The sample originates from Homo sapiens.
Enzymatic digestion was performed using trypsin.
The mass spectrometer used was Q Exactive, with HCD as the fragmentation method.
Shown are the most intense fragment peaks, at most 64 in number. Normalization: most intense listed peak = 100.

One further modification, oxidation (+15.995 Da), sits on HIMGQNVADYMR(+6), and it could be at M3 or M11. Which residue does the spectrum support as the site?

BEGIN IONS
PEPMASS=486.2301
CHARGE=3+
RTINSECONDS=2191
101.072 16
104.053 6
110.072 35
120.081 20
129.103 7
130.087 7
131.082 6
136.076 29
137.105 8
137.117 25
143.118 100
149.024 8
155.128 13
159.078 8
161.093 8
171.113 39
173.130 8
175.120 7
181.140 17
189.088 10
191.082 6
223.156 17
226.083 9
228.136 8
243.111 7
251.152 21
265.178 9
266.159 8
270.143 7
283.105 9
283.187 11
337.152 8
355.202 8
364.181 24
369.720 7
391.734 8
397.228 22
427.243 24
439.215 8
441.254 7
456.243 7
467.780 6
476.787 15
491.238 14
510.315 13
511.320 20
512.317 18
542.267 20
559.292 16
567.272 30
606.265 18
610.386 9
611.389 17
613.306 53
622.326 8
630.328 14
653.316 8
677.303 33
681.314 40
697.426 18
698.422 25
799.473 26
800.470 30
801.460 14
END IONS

A fit to b5 at 567.272, y5 at 677.303 and b6 at 681.314 is obtained with M11 and not with M3. The modified site is M11, giving HIMGQNVADYM(ox)R(+6).

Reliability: 0.99
Peak assignments:
613.306 y5-CH4SO
681.314 b6
110.072 H immonium
677.303 y5
567.272 b5
136.076 Y immonium
427.243 y3-CH4SO
364.181 b3-H2O
251.152 b2
542.267 y4-CH4SO
606.265 y4
223.156 a2
181.140 y1
101.072 Q immonium
491.238 y3
439.215 b4
653.316 a6
104.053 M immonium